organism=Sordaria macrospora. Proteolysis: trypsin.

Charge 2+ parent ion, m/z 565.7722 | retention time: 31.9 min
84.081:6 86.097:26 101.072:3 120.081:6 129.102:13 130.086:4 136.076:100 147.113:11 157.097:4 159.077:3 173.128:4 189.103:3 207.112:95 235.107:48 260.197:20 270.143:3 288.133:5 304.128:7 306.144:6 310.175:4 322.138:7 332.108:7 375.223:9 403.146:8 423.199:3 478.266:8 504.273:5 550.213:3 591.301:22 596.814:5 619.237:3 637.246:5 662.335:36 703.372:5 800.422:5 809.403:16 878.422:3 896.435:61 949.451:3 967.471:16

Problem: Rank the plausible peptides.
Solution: YASFASEDLK (99%)

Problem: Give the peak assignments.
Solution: 147.113 [y1], 260.197 [y2], 375.223 [y3], 591.301 [y5], 662.335 [y6], 809.403 [y7], 896.435 [y8], 967.471 [y9], 235.107 [b2], 322.138 [b3], 129.102 [y1-18], 130.086 [y1-17], 878.422 [y8-18], 304.128 [b3-18], 207.112 [a2], 159.077 [int AS], 288.133 [int ASF-18], 306.144 [int ASF], 332.108 [int SED], 403.146 [int ASED], 84.081 [imm K-17], 86.097 [imm L/I], 120.081 [imm F], 136.076 [imm Y]

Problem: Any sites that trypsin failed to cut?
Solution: No.

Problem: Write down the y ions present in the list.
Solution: y1, y2, y3, y5, y6, y7, y8 and y9.

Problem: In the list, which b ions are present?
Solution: b2 and b3.

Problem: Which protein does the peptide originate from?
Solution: Uncharacterized protein (SMACR_03386, A0A8S8ZVD7), residues 1029 to 1038.